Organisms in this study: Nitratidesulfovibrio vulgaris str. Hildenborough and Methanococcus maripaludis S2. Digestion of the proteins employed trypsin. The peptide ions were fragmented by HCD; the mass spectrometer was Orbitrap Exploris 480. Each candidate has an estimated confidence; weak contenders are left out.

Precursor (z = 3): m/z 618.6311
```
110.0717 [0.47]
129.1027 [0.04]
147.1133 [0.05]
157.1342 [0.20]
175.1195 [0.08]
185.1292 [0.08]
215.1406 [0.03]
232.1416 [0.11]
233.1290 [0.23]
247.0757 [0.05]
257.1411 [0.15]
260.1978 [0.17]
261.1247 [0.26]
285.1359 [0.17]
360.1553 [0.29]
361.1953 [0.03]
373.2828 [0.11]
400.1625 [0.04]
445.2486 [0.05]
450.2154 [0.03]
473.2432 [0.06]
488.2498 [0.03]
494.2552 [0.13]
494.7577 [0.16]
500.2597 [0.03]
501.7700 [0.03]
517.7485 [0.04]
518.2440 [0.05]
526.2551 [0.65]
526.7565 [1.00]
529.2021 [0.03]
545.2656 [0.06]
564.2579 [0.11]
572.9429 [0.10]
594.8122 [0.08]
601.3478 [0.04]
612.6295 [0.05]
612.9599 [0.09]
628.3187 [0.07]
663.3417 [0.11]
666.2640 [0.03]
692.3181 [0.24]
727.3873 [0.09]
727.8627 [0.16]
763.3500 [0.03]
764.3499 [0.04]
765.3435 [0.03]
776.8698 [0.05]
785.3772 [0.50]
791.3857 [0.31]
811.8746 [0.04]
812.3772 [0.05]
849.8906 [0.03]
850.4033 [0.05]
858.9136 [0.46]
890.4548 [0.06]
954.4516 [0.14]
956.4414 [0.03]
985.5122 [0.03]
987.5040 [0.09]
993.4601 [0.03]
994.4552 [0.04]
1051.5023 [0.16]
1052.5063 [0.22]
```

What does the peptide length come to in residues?
It has 15 residues.

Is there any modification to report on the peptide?
No reportable modification.

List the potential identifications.
1. HFDEHWSTLRPSEGR (secure, 99%)

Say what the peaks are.
  110.0717 imm(H)
  175.1195 y1+
  232.1416 y2+
  257.1411 a2+
  285.1359 b2+
  400.1625 b3+
  488.2498 internal WSTL
  501.7700 y9++
  529.2021 b4+
  545.2656 y5+
  572.9429 y14+++
  594.8122 y10++
  612.6295 prec-H2O+++
  612.9599 prec-NH3+++
  663.3417 y11++
  666.2640 b5+
  727.8627 y12++
  776.8698 y13-NH3++
  785.3772 y13++
  811.8746 b13++
  812.3772 b13++ isotope
  850.4033 y14-NH3++
  858.9136 y14++
  985.5122 y9-NH3+